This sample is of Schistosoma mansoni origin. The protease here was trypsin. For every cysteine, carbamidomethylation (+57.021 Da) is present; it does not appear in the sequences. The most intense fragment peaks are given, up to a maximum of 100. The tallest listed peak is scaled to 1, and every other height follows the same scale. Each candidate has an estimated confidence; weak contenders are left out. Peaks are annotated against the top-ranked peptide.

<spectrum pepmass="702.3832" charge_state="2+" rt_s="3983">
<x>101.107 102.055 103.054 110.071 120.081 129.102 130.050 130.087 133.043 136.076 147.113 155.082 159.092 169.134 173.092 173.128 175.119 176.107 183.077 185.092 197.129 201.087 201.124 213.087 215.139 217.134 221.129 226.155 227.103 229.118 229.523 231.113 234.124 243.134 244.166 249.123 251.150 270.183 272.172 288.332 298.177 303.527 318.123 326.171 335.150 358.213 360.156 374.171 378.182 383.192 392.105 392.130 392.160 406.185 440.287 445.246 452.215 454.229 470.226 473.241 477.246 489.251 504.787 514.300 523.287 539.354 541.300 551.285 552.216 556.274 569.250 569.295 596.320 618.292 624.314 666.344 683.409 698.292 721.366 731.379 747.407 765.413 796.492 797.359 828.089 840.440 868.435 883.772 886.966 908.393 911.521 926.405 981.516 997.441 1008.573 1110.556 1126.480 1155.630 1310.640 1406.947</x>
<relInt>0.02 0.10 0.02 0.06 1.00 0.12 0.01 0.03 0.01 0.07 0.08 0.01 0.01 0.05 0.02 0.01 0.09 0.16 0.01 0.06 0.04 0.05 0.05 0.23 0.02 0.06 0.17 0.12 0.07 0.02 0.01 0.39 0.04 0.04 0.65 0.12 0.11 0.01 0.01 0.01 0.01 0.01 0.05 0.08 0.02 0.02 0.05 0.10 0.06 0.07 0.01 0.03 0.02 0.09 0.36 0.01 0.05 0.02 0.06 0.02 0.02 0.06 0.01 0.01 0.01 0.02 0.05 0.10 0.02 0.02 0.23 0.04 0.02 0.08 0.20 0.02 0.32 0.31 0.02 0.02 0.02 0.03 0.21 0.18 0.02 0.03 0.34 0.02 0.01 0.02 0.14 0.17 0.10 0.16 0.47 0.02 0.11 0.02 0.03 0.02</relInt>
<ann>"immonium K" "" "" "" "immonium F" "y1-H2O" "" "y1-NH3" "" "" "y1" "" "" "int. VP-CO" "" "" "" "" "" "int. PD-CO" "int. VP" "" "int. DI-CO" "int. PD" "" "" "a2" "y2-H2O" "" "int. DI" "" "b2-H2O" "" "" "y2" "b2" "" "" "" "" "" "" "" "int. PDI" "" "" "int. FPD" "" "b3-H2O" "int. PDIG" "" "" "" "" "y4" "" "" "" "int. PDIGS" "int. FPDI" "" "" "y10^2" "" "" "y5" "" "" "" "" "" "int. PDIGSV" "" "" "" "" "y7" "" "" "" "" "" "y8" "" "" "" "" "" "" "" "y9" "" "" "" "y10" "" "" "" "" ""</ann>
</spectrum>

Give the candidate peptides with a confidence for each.
FTFPDIGSVPVPK
Assignment confidence: 99%
Probable co-eluting peptide: LHPEFPFIEAEVEYACR (3+, m/z 703.00): y1 175.119, b2 251.150, y2 335.150, y3 406.185, b4 477.246, y4 569.250, b5 624.314, y5 698.292, b6 721.366, y6 797.359, b7 868.435, y7 926.405, b8 981.516, y8 997.441, b9 1110.556, y9 1126.480, b11 1310.640